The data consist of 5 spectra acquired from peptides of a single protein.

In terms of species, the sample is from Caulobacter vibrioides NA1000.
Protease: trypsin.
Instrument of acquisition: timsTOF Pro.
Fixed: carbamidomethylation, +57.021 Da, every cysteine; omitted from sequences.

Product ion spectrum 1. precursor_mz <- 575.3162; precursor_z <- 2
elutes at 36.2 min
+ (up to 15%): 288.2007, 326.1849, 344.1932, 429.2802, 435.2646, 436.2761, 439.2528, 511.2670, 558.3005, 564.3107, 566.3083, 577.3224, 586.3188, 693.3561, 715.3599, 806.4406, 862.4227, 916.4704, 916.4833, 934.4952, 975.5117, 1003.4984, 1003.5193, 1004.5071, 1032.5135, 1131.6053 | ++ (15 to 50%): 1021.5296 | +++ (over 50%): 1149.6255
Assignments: 288.2007 [y2] | 326.1849 [b3-H2O] | 344.1932 [b3] | 435.2646 [y3] | 511.2670 [y8²⁺] | 564.3107 [y4] | 566.3083 [precursor-H2O²⁺] | 586.3188 [b5] | 693.3561 [y5] | 715.3599 [b6] | 806.4406 [y6] | 862.4227 [b7] | 916.4833 [y7-H2O] | 934.4952 [y7] | 975.5117 [b8] | 1003.5193 [y8-H2O] | 1004.5071 [y8-NH3] | 1021.5296 [y8] | 1149.6255 [precursor]
Interpretation: KSQIEEFIR
Assignment confidence: near certain

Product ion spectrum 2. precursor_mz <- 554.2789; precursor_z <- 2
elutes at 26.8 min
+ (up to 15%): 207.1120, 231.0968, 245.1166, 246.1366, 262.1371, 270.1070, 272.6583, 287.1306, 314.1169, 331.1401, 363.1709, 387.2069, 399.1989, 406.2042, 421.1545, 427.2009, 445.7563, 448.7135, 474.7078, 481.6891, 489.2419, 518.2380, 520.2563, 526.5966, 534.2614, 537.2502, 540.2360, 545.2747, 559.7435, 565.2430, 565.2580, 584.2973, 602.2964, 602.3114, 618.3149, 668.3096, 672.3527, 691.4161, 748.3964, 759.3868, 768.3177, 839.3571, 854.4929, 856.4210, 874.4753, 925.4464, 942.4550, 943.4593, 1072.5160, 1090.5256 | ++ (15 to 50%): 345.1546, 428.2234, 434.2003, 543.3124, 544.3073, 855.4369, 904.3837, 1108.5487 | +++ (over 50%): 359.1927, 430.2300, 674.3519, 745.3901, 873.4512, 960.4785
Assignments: 207.1120 [a2] | 245.1166 [y2-NH3] | 262.1371 [y2] | 331.1401 [int QAM] | 345.1546 [b3-H2O] | 359.1927 [y3] | 363.1709 [b3] | 387.2069 [int AMIA] | 428.2234 [y8-H2O²⁺] | 430.2300 [y4] | 434.2003 [b4] | 537.2502 [a5] | 543.3124 [y5] | 545.2747 [precursor-H2O²⁺] | 565.2430 [b5] | 674.3519 [y6] | 745.3901 [y7] | 855.4369 [y8-H2O] | 856.4210 [y8-NH3] | 873.4512 [y8] | 943.4593 [y9-NH3] | 960.4785 [y9]
Interpretation: FSQAMIAPDK
Assignment confidence: near certain

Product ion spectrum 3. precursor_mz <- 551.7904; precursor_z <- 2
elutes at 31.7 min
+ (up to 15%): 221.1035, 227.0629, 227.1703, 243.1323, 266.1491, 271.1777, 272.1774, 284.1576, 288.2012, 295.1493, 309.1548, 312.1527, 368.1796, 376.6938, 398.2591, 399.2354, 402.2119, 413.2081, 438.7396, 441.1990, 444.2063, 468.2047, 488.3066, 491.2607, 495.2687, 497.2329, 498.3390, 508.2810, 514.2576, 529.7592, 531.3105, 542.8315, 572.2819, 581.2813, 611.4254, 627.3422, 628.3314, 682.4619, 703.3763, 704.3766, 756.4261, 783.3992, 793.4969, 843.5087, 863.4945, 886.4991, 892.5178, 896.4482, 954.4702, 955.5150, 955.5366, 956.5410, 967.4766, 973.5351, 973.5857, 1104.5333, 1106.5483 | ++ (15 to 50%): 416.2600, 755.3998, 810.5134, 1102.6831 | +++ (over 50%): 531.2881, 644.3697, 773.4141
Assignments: 243.1323 [int IE] | 266.1491 [y4²⁺] | 271.1777 [y2-NH3] | 288.2012 [y2] | 312.1527 [b3-H2O] | 399.2354 [y3-NH3] | 416.2600 [y3] | 441.1990 [b4-H2O] | 514.2576 [y4-NH3] | 531.2881 [y4] | 572.2819 [b5] | 627.3422 [y5-NH3] | 644.3697 [y5] | 755.3998 [y6-H2O] | 773.4141 [y6] | 886.4991 [y7] | 955.5150 [y8-H2O] | 973.5351 [y8]
Interpretation: ESIELDQIR
Assignment confidence: near certain

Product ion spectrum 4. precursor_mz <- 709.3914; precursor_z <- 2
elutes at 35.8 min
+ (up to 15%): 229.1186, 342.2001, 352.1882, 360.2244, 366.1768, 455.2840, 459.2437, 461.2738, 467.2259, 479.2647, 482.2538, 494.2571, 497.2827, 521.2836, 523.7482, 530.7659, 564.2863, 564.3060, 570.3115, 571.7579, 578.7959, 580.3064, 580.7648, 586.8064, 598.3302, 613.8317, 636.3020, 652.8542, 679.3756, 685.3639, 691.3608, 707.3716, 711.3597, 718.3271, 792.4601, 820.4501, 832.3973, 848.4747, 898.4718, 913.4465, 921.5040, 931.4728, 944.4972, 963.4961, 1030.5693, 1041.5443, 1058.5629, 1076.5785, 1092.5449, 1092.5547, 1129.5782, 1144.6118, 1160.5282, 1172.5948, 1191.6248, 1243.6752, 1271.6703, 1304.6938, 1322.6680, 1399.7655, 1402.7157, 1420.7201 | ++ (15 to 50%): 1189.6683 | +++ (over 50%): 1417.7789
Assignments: 229.1186 [b2] | 342.2001 [b3] | 360.2244 [y3] | 366.1768 [int LDH] | 455.2840 [b4] | 467.2259 [int DHLT] | 482.2538 [y8²⁺] | 497.2827 [y4] | 570.3115 [b5] | 586.8064 [b10²⁺] | 598.3302 [y5] | 652.8542 [y11²⁺] | 679.3756 [a6] | 707.3716 [b6] | 792.4601 [a7] | 820.4501 [b7] | 848.4747 [y7] | 921.5040 [b8] | 963.4961 [y8] | 1030.5693 [a9] | 1058.5629 [b9] | 1076.5785 [y9] | 1144.6118 [a10] | 1172.5948 [b10] | 1189.6683 [y10] | 1243.6752 [a11] | 1271.6703 [b11] | 1304.6938 [y11] | 1417.7789 [precursor]
Interpretation: LDLLDHLTHNVK
Assignment confidence: near certain

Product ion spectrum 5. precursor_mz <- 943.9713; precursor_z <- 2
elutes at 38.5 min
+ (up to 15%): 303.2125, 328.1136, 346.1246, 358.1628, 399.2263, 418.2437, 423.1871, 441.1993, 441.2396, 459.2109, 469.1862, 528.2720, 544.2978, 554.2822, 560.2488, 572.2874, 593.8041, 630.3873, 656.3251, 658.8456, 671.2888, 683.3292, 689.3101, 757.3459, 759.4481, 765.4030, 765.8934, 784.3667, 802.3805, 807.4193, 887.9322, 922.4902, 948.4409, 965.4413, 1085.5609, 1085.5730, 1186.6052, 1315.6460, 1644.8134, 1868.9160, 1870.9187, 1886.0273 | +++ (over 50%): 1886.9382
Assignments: 303.2125 [y2] | 328.1136 [int Q[Deamidated]DT-H2O] | 346.1246 [int Q[Deamidated]DT] | 358.1628 [b3] | 418.2437 [y3] | 441.1993 [b4-H2O] | 459.2109 [b4] | 544.2978 [a5] | 554.2822 [b5-H2O] | 572.2874 [b5] | 593.8041 [y9²⁺] | 630.3873 [y5] | 683.3292 [b6-H2O] | 759.4481 [y6] | 765.4030 [y12²⁺] | 784.3667 [b7-H2O] | 802.3805 [b7] | 922.4902 [y7] | 965.4413 [b8] | 1085.5609 [y8] | 1186.6052 [y9] | 1315.6460 [y10] | 1644.8134 [y13] | 1886.9382 [precursor]
Interpretation: LQ[Deamidated]DTIETYYELVDKR
Assignment confidence: very likely

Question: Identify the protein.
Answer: 4-hydroxyphenylpyruvate dioxygenase (CCNA_02616, A0A0H3CB33).

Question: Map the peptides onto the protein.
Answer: LDLLDHLTHNVK (159-170), FSQAMIAPDK (203-212), KSQIEEFIR (225-233), LQDTIETYYELVDKR (264-278), ESIELDQIR (341-349).

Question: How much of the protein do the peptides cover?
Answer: Of the 357 residues in the protein, the peptides cover 55, or 15%.